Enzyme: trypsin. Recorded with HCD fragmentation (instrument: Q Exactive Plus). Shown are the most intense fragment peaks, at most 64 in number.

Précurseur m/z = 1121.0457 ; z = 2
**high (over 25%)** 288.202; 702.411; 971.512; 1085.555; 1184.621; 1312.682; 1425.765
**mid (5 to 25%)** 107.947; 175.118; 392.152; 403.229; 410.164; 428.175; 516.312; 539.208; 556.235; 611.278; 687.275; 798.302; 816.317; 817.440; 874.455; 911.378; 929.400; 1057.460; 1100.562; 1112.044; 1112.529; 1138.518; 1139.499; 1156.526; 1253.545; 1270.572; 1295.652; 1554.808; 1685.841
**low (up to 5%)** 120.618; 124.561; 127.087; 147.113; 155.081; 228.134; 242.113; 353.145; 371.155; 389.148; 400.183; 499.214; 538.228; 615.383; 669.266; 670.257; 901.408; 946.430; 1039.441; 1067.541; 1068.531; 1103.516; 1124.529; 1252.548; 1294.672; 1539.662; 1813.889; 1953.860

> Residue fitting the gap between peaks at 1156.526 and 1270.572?
Measured gap 114.046 versus residue mass 114.043: a match to asparagine (N).

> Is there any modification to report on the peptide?
No modifications to list.

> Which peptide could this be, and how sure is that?
1. GPSGEQMELQVNPGDSVLDLR [98%]

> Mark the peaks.
- 175.118: y1
- 288.202: y2
- 403.229: y3
- 516.312: y4
- 615.383: y5
- 702.411: y6
- 817.440: y7
- 874.455: y8
- 971.512: y9
- 1085.555: y10
- 1184.621: y11
- 1312.682: y12
- 1425.765: y13
- 1554.808: y14
- 1685.841: y15
- 155.081: b2
- 242.113: b3
- 428.175: b5
- 556.235: b6
- 687.275: b7
- 816.317: b8
- 929.400: b9
- 1057.460: b10
- 1156.526: b11
- 1270.572: b12
- 1539.662: b15
- 1067.541: y10-H2O
- 1068.531: y10-NH3
- 1294.672: y12-H2O
- 1295.652: y12-NH3
- 410.164: b5-H2O
- 538.228: b6-H2O
- 539.208: b6-NH3
- 669.266: b7-H2O
- 798.302: b8-H2O
- 1039.441: b10-H2O
- 1138.518: b11-H2O
- 1139.499: b11-NH3
- 1252.548: b12-H2O
- 1253.545: b12-NH3
- 127.087: a2
- 400.183: a5
- 901.408: a9
- 1112.044: prec-H2O++
- 1112.529: prec-NH3++
- 228.134: internal QV
- 371.155: internal PSGE
- 389.148: internal EQM
- 499.214: internal PSGEQ

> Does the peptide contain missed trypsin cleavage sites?
No missed sites.